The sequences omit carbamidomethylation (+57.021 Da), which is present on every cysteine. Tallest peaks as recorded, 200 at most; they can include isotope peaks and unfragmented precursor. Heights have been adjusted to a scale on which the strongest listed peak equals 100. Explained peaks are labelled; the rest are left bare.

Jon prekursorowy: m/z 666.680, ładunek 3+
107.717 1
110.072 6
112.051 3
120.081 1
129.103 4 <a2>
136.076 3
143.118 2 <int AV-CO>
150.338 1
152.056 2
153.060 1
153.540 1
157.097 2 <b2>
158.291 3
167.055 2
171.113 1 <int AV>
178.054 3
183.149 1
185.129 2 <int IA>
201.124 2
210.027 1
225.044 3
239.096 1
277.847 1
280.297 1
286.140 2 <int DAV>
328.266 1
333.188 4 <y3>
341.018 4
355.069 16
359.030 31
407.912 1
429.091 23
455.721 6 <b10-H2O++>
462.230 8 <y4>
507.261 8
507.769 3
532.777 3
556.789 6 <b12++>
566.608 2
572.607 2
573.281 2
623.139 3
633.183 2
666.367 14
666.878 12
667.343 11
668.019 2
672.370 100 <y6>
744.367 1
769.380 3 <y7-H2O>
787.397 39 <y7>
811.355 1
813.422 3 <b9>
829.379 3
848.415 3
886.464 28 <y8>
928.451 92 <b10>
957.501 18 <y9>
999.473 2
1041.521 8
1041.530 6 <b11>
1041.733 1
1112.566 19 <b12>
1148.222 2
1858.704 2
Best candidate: VGTGRGDAVDIAVDPIEGTR
Confidence: probable
Mods: none
Chemical formula: C83H140N26O31
Calculated monoisotopic mass: 1997.0178 Da
Matched intensity: 63%
Bonds covered: 9 of 19
Protein match: Fructose-1,6-bisphosphatase 1 class 2 (glpX, P0A9C9)
Location: 72-91
Protein's organism: Escherichia coli

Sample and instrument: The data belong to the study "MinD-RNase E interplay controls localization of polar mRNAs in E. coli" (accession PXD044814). The biological material was derived from Escherichia coli. Experimental condition: strain: chi1488 (minicell-producing); material: minicells (cell poles); extract: anti-GFP pull-down of MS2-GFP-bound RNA, on-bead tryptic digest. Digestion was done with trypsin. MS/MS acquired on Q Exactive Plus. Fragments with a clear isotope pattern were recalculated as singly charged ions.